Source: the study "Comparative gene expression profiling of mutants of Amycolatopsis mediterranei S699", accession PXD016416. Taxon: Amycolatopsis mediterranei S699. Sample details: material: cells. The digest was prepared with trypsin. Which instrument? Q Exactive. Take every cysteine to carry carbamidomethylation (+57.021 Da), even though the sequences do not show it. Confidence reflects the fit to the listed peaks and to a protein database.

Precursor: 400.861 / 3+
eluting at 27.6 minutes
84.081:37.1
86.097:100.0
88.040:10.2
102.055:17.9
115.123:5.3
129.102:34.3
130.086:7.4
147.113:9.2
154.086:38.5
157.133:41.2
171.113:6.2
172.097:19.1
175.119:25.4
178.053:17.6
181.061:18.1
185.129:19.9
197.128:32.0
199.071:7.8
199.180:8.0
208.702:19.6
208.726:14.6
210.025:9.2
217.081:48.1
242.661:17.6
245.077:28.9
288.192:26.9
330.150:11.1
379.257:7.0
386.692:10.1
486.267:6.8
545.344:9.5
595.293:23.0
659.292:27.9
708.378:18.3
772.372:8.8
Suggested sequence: DEAIIAEM[Oxidation]HR
Confidence: 90%
Modifications: oxidation on M8 | Explained intensity: 44% | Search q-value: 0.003 | Source protein: Methyltransferase (RAM_16485, A0A9R0NWE2) | Protein positions: 61-70 | Taxon: Amycolatopsis mediterranei | Neutral mass: 1199.561 Da
Fragment ions:
  86.097 imm(L/I)
  88.040 a1
  102.055 imm(E)
  175.119 y1
  217.081 a2
  245.077 b2
  330.150 y5++
  386.692 y6++
  595.293 y5-CH4SO
  659.292 y5
  708.378 y6-CH4SO
  772.372 y6